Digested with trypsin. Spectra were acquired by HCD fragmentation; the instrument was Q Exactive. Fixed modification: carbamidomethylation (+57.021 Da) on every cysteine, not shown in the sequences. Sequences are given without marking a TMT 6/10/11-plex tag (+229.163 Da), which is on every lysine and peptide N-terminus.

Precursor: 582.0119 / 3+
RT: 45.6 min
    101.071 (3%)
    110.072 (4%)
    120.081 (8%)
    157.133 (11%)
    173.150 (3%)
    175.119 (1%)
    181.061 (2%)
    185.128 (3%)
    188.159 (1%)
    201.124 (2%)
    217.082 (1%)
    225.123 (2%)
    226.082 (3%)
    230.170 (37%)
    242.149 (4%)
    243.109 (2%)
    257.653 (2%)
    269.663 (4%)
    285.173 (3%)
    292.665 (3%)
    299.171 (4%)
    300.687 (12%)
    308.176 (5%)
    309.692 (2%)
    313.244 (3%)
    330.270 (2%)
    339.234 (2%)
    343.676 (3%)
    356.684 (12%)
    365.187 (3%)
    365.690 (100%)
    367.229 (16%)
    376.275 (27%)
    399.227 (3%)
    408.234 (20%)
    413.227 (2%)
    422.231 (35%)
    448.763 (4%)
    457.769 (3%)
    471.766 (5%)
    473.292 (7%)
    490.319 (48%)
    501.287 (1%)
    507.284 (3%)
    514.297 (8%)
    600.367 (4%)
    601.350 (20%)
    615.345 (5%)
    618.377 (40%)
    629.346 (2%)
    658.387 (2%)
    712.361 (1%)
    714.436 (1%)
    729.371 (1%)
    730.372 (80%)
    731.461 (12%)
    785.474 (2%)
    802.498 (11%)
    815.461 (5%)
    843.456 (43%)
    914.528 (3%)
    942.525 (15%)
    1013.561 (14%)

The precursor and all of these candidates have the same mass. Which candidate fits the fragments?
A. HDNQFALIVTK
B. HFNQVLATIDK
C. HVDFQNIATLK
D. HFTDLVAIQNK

D, which is HFTDLVAIQNK. Per candidate, the matched b and y ions number 2 for A, 4 for B, 2 for C and 19 for D.

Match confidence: 99%
Matched peaks: 376.28 [y1], 490.32 [y2], 618.38 [y3], 309.69 [y3^2], 731.46 [y4], 802.50 [y5], 367.23 [b1], 514.30 [b2], 257.65 [b2^2], 615.35 [b3], 308.18 [b3^2], 730.37 [b4], 365.69 [b4^2], 843.46 [b5], 422.23 [b5^2], 942.53 [b6], 471.77 [b6^2], 1013.56 [b7], 507.28 [b7^2], 473.29 [y2-NH3], 600.37 [y3-H2O], 601.35 [y3-NH3], 714.44 [y4-NH3], 785.47 [y5-NH3], 299.17 [b3-H2O^2], 712.36 [b4-H2O], 356.68 [b4-H2O^2], 413.23 [b5-H2O^2], 339.23 [a1], 815.46 [a5], 914.53 [a6], 157.13 [internal-AI-CO], 185.13 [internal-AI], 217.08 [internal-TD], 242.15 [internal-IQ], 243.11 [internal-QN], 101.07 [immonium Q], 110.07 [immonium H], 120.08 [immonium F], 230.17 [tag ion]